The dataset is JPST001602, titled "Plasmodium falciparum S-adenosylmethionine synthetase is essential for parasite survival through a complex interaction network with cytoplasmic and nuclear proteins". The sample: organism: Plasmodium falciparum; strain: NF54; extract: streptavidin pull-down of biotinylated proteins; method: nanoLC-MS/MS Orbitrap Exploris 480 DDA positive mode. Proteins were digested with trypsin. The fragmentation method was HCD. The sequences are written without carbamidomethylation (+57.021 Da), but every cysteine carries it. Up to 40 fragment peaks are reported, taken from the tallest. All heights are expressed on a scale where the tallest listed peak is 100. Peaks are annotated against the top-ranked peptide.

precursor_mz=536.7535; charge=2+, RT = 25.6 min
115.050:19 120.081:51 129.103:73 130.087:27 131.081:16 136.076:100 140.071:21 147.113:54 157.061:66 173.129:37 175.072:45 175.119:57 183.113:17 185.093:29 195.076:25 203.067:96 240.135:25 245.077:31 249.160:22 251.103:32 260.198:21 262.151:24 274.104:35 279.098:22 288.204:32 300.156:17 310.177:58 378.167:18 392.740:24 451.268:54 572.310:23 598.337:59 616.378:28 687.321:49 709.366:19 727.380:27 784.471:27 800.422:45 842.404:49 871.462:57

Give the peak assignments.
136.08,Imm-Y
598.34,y4
175.12,y1
451.27,y3
120.08,Imm-F
842.40,y6
288.20,y2
727.38,y5
709.37,y5-H2O

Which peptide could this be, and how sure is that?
{"ETDEFYLR": "very strong"}
Further peaks fit a co-eluting peptide: SDALDYVYK, charge 2, m/z 537.26; its peaks: y1 147.11, b2 203.07, b3 274.10, y2 310.18, y4 572.31, y6 800.42, y7 871.46